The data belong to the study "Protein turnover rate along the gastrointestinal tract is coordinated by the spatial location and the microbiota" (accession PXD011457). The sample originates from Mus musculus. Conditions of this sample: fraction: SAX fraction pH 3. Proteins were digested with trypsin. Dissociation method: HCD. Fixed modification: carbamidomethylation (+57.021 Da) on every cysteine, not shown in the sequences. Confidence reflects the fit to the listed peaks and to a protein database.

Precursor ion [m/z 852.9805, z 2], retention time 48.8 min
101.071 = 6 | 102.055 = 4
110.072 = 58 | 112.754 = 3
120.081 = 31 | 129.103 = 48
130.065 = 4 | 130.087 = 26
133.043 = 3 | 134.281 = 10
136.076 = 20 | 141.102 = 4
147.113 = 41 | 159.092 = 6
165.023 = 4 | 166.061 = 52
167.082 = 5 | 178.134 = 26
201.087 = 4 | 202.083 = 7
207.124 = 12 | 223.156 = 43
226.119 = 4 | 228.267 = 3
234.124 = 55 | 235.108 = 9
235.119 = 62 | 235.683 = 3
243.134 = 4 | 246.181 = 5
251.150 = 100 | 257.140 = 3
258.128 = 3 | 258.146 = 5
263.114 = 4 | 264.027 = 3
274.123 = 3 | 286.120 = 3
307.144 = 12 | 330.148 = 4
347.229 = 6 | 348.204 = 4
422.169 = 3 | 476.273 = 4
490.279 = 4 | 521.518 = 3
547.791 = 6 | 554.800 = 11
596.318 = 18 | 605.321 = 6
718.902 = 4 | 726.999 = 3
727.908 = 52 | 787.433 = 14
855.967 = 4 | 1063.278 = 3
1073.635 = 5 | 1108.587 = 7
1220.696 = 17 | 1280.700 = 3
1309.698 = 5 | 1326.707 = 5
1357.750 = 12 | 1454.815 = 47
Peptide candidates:
#1 LHPHFSRILQETVK: 99%
Modified residues: none
Monoisotopic mass: 1703.9471 Da
Explained intensity: 64%
Backbone bonds with an ion: 8 of 13
Ions assigned: {"imm. Q": 101.071, "imm. E": 102.055, "imm. H": 110.072, "imm. F": 120.081, "y1-H2O": 129.103, "y1-NH3": 130.087, "y1": 147.113, "int(HP-CO)": 207.124, "a2": 223.156, "int(FS)": 235.108, "int(HP)": 235.119, "y2": 246.181, "b2": 251.150, "y3": 347.229, "b3": 348.204, "y4": 476.273, "y12-H2O(2+)": 718.902, "y12(2+)": 727.908, "y13-H2O(2+)": 787.433, "y9": 1073.635, "y10": 1220.696, "y11": 1357.750, "y12": 1454.815}